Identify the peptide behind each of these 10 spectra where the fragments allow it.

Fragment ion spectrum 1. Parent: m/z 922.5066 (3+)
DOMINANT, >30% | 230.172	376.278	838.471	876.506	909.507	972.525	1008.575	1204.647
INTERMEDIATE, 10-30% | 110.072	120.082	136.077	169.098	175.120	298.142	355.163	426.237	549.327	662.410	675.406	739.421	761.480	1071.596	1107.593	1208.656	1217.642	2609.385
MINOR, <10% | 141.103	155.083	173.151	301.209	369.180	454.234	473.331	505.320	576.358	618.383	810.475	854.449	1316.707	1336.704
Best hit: [+229.1629]-VAFAGYAVPAEGVVPPGVDYAEK[+229.1629] at M+1, 0.99
Intensity explained: 66%
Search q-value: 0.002
Stretches of unproven order: V1-A4, P9-V14, P16-V18
Interpreted peaks:
  120.082 Imm-F
  136.077 Imm-Y
  141.103 internal PA-CO
  155.083 internal PG
  169.098 internal PA
  230.172 intact tag
  298.142 internal PAE
  355.163 internal PAEG
  369.180 internal PGVD
  376.278 y1
  454.234 internal PAEGV
  505.320 y2
  576.358 y3
  618.383 b4
  675.406 b5
  739.421 y4
  810.475 a6
  838.471 b6
  854.449 y5
  909.507 b7
  1008.575 b8
  1107.593 y8
  1204.647 y9

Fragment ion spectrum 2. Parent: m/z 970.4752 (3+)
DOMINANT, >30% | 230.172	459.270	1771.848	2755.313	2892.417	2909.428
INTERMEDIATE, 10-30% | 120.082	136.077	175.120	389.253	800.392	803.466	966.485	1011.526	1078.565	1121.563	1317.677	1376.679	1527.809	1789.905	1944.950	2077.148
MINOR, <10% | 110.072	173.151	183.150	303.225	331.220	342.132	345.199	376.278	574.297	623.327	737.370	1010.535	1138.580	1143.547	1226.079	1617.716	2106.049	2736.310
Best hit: [+229.1629]-TYENLDLFVFYDQPLPEDVQGR with a sodium ion in place of a proton (+21.982 Da); the site is not settled, 0.90
Interpreted peaks:
  120.082 Imm-F
  136.077 Imm-Y
  175.120 y1
  230.172 intact tag
  303.225 a1
  331.220 b1
  342.132 internal PED
  459.270 y4
  574.297 y5
  623.327 b3
  737.370 b4
  800.392 y7
  1010.535 y9
  1078.565 b7
  1121.563 y10-NH3
  1138.580 y10
  1771.848 b12
  1944.950 y16
  2909.428 precursor

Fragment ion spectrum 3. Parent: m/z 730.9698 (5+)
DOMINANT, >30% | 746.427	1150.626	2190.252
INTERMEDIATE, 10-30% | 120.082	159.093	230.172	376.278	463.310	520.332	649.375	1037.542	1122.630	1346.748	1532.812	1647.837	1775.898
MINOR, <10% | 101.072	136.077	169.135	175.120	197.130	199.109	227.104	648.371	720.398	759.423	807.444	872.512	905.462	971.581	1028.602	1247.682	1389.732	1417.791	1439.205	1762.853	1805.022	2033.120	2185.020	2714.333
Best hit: [+229.1629]-FRDQFNLPVADDQLEEVPYITFPEGSK[+229.1629], carrying a potassium ion in place of a proton (+37.956 Da) at an undetermined site, 0.60; else [+229.1629]-FRDQFNIPVADDQLEEVPYITFPEGSK[+229.1629] + a potassium ion in place of a proton (+37.956 Da) (site open), 0.30
The sequence fits with Ile and with Leu.
Interpreted peaks for the first candidate:
  101.072 Imm-Q
  120.082 Imm-F
  136.077 Imm-Y
  169.135 internal PV-CO
  197.130 internal PV
  199.109 internal PE-CO
  227.104 internal PE
  230.172 intact tag
  376.278 y1
  463.310 y2
  520.332 y3
  648.371 b3
  649.375 y4
  746.427 y5
  1037.542 b6
  1122.630 a7
  1150.626 b7
  1247.682 b8
  1346.748 b9
  1417.791 b10
  1532.812 b11
  1647.837 b12
  1762.853 y13
  1775.898 b13
  2185.020 b16

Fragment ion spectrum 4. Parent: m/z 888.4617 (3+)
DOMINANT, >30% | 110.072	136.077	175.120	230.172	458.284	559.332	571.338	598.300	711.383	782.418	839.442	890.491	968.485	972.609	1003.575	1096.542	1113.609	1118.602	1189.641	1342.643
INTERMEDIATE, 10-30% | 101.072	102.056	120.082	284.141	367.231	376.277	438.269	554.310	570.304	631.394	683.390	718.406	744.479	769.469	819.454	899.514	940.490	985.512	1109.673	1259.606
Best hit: [+229.1629]-HAC[+57.0215]LAGEQYTIADIATFPWLR at M+1, 0.99
Intensity explained: 80%
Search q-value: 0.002
Stretches of unproven order: T10-I11, P18-L20
Interpreted peaks:
  101.072 Imm-Q
  102.056 Imm-E
  110.072 Imm-H
  120.082 Imm-F
  136.077 Imm-Y
  175.120 y1
  230.172 intact tag
  284.141 internal PW
  367.231 b1
  438.269 b2
  554.310 y4-NH3
  570.304 a3
  571.338 y4
  598.300 b3
  683.390 a4
  711.383 b4
  718.406 y5
  782.418 b5
  819.454 y6
  839.442 b6
  890.491 y7
  940.490 a7
  968.485 b7
  1003.575 y8
  1096.542 b8
  1118.602 y9
  1189.641 y10
  1259.606 b9
  1342.643 b10-H2O

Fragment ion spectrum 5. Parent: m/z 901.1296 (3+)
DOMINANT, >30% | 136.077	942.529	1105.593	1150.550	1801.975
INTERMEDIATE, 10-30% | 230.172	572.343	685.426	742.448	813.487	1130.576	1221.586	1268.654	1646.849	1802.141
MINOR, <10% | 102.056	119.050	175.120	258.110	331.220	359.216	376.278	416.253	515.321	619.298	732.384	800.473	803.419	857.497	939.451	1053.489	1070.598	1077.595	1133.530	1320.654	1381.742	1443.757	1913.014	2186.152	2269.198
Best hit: unidentified

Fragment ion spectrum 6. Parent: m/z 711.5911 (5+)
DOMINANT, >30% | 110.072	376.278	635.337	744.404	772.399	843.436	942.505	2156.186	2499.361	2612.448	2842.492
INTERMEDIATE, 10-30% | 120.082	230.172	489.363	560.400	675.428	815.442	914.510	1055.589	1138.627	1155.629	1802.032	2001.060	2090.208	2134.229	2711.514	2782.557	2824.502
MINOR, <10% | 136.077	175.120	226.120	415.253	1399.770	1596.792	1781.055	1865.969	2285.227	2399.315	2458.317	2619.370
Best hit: [+229.1629]-GQYGHAVITLEPQEPGK[+229.1629]GFEFIDAIK[+229.1629] + a sodium ion in place of a proton (+21.982 Da) (site open), 0.90
Interpreted peaks:
  110.072 Imm-H
  120.082 Imm-F
  136.077 Imm-Y
  226.120 internal PQ
  230.172 intact tag
  376.278 y1
  415.253 b2
  489.363 y2
  560.400 y3
  635.337 b4
  675.428 y4
  744.404 a5
  772.399 b5
  815.442 a6
  843.436 b6
  914.510 a7
  942.505 b7
  1055.589 b8
  1138.627 b9-H2O
  2156.186 y15
  2285.227 y16
  2499.361 y18
  2612.448 y19
  2619.370 b20
  2711.514 y20
  2782.557 y21

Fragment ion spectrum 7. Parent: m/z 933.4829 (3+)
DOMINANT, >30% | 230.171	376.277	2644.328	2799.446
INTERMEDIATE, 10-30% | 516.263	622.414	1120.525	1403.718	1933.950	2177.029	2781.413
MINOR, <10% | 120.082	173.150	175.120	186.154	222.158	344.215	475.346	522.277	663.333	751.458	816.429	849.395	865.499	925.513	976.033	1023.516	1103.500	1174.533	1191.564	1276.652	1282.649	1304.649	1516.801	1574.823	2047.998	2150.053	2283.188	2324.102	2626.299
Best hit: [+229.1629]-NGDFADRDAIVLGGSTDNEFVK[+229.1629], 0.99
Intensity explained: 57%
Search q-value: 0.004
Stretches of unproven order: G2-D3, A5-D6, R7-D8, G13-D17
Interpreted peaks:
  120.082 Imm-F
  230.171 intact tag
  344.215 b1
  376.277 y1
  475.346 y2
  516.263 b3
  622.414 y3
  663.333 b4
  751.458 y4
  849.395 b6
  865.499 y5
  1103.500 b8-NH3
  1120.525 b8
  1174.533 b9-NH3
  1191.564 b9
  1276.652 a10
  1282.649 y10
  1304.649 b10
  1403.718 b11
  1516.801 b12
  1933.950 b17
  2047.998 b18
  2177.029 b19
  2283.188 y19
  2324.102 b20

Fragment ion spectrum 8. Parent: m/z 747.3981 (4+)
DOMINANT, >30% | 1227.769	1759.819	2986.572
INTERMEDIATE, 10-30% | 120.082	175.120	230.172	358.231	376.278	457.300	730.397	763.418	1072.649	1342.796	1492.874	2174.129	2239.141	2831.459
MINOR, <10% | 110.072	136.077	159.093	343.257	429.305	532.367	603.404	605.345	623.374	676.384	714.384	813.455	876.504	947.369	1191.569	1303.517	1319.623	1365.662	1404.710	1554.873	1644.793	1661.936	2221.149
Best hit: [+229.1629]-AGVPC[+57.0215]VPGSDGALPDDPK[+229.1629]EILATAR, carrying a sodium ion in place of a proton (+21.982 Da) at an undetermined site, 0.40
Interpreted peaks:
  175.120 y1
  230.172 intact tag
  358.231 b2
  429.305 a3
  457.300 b3
  714.384 b5
  813.455 b6
  1191.569 b10
  1227.769 y9
  1319.623 b12
  1342.796 y10
  1554.873 y12
  1644.793 b15
  1759.819 b16
  2174.129 y19
  2986.572 precursor

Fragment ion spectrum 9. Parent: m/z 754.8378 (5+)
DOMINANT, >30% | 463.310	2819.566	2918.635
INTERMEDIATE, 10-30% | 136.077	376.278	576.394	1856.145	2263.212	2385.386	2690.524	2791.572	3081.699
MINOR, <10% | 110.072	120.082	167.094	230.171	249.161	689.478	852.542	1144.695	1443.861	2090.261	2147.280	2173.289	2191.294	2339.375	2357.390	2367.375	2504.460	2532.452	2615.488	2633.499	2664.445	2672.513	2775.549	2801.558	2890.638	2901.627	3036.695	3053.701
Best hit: [+229.1629]-GQVLC[+57.0215]K[+229.1629]PGSIK[+229.1629]PHTH[+57.0215]FTGEVYILSK[+229.1629], 0.60; else [+229.1629]-GQVLC[+57.0215]K[+229.1629]PGSIK[+229.1629]PH[+57.0215]THFTGEVYILSK[+229.1629], 0.10
Positional isomers that this scan does not fully resolve.
Interpreted peaks for the first candidate:
  110.072 Imm-H
  120.082 Imm-F
  136.077 Imm-Y
  230.171 intact tag
  376.278 y1
  463.310 y2
  576.394 y3
  689.478 y4
  852.542 y5
  1144.695 b6
  1856.145 b11
  2090.261 b13
  2173.289 b14-H2O
  2191.294 b14
  2357.390 a15
  2367.375 b15-H2O
  2385.386 b15
  2504.460 a16
  2532.452 b16
  2615.488 b17-H2O
  2633.499 b17
  2672.513 b18-H2O
  2690.524 b18
  2791.572 a19
  2801.558 b19-H2O
  2819.566 b19
  2890.638 a20
  2901.627 b20-NH3
  2918.635 b20
  3053.701 a21
  3081.699 b21

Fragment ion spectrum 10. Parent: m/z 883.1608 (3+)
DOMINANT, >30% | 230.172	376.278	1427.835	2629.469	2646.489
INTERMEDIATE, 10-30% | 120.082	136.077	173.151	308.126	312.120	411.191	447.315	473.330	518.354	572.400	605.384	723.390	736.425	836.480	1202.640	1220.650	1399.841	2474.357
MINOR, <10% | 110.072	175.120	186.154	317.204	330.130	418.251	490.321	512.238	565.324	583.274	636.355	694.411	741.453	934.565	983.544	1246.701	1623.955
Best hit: [+229.1629]-STFASLFSK[+229.1629]P[+15.9949]VAENGFNK[+229.1629], 0.50
Interpreted peaks:
  120.082 Imm-F
  230.172 intact tag
  317.204 b1
  376.278 y1
  418.251 b2
  490.321 y2
  565.324 b3
  636.355 b4
  694.411 y4
  723.390 b5
  836.480 b6
  983.544 b7
  1202.640 y9-H2O
  1220.650 y9
  1399.841 a9
  1427.835 b9

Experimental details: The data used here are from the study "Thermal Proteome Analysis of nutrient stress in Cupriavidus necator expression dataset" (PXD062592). This sample is of Cupriavidus necator H16 origin. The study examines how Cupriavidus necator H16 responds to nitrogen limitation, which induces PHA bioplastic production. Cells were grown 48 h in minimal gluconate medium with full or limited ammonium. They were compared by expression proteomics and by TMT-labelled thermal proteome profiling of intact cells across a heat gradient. The peptides come from proteins digested with trypsin. MS instrument: Q Exactive. Fragments with a clear isotope pattern were recalculated as singly charged ions.